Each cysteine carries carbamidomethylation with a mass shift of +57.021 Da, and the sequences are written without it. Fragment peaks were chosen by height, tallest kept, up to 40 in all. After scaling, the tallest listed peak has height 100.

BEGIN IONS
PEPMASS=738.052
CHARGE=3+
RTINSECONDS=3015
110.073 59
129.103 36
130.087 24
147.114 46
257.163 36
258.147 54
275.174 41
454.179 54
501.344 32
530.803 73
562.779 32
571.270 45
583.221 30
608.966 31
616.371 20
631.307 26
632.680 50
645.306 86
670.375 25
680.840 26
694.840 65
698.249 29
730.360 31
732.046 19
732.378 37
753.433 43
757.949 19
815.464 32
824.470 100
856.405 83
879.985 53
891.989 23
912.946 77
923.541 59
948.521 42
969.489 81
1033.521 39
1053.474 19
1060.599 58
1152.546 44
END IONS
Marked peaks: 147.114 [y(1)], 275.174 [y(2)], 501.344 [y(4)], 616.371 [y(5)], 753.433 [y(6)], 824.470 [y(7)], 923.541 [y(8)], 1060.599 [y(9)], 530.803 [y(9)++], 757.949 [y(13)++], 815.464 [y(14)++], 879.985 [y(15)++], 948.521 [y(16)++], 632.680 [y(16)+++], 670.375 [y(17)+++], 454.179 [b(3)], 583.221 [b(4)], 698.249 [b(5)], 1053.474 [b(8)], 1152.546 [b(9)], 645.306 [b(10)++], 694.840 [b(11)++], 730.360 [b(12)++], 856.405 [b(14)++], 912.946 [b(15)++], 969.489 [b(16)++], 1033.521 [b(17)++], 129.103 [y(1)-H2O], 130.087 [y(1)-NH3], 257.163 [y(2)-H2O], 258.147 [y(2)-NH3], 732.046 [parent-H2O+++], 732.378 [parent-NH3+++], 110.073 [Imm-H]
Peptide call: (+43.01)-CLHEDKNLVHVAHDLIQK (confidence 0.99)
Molecular formula: C95H154N30O29S
Monoisotopic mass: 2211.1219 Da
Matched intensity: 90%
Bonds covered: 15 of 17
Organism: Homo sapiens
Measured neutral mass: 2211.134 Da
Residues whose order the peaks leave open: K6-L8

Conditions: Organism: Homo sapiens. Protease: trypsin. The data were collected using HCD fragmentation.